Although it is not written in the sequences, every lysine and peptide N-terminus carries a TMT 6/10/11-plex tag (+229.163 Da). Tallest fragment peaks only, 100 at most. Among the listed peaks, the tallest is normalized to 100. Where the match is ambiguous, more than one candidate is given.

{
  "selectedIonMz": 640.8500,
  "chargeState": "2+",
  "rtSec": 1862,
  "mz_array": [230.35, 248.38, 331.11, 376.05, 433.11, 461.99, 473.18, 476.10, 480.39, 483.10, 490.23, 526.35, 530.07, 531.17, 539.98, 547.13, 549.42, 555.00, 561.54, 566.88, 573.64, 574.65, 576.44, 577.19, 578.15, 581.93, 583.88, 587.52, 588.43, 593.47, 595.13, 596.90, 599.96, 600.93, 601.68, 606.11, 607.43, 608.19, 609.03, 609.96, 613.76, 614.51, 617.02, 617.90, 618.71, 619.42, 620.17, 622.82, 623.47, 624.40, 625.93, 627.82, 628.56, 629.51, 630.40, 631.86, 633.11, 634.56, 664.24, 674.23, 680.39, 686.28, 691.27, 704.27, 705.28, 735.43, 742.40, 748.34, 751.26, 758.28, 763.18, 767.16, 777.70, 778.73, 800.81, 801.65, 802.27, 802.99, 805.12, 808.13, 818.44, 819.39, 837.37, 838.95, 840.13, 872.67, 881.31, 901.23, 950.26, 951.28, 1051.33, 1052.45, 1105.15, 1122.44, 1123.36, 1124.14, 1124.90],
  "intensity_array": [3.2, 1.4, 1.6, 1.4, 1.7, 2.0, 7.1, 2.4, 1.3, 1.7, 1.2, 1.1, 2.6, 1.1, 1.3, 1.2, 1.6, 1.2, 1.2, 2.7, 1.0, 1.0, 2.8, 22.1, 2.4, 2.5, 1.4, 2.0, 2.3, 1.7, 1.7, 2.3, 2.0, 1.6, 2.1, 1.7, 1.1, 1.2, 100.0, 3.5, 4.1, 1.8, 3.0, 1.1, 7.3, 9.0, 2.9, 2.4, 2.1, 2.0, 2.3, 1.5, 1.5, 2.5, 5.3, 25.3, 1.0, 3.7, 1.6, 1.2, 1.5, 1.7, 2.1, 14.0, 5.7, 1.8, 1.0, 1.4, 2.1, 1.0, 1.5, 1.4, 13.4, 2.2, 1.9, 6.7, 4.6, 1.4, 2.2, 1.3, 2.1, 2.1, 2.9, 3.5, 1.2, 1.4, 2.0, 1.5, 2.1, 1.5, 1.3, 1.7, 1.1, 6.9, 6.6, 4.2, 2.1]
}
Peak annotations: 473.18 [y2 +PK], 530.07 [y3 +G], 704.27 [y5 +SS], 819.39 [y6 +D], 950.26 [y7 +M], 461.99 [b2 +TM], 577.19 [b3 +D], 751.26 [b5 +SS], 802.27 [y6-NH3], 631.86 [parent-H2O++], 531.17 [y3 M+1], 578.15 [b3 M+1], 705.28 [y5 M+1], 951.28 [y7 M+1]
Best candidate: TMDSSGPK, 99%
Chemical formula: C48[13C]8H95N11[15N]2O18S
Precursor error: +0.5 ppm
Share of listed intensity explained: 24%
Bonds covered: 5 of 7
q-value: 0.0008
Protein: Stress-70 protein, mitochondrial (HSPA9, P38646)
Location: 333-340
Precursor neutral mass: 1279.685 Da
Specificity: one end was not made by the enzyme

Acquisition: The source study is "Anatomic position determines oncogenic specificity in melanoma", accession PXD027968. The sample was sourced from Homo sapiens. Conditions of this sample: strain: WM3918; material: melanoma cells; genotype: CRKL overexpression; extract: anti-V5 immunoprecipitation; multiplexed groups: V5-tagged CRKL bait (6 replicates) and untagged CRKL control (5 replicates). Digest: trypsin. Acquisition details: instrument Orbitrap Fusion Lumos, fragmentation CID. The fragment scans are low resolution (about ±0.5 m/z).